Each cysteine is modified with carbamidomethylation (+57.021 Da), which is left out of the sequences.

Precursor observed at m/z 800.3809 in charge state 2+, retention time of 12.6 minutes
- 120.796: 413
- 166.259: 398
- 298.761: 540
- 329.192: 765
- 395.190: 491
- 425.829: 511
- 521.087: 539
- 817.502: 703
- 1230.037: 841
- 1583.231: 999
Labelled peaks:
329.192,y(3)
Interpretation: TSQMDKVEQSHPGR
Estimated confidence: 60%
Also possible: none of these (prob. 40%)
Precursor neutral mass: 1598.747 Da

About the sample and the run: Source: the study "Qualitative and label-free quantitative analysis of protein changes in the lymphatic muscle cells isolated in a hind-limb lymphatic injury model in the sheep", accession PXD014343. Source organism: Ovis aries. The peptides come from proteins digested with trypsin. Acquired on Q Exactive.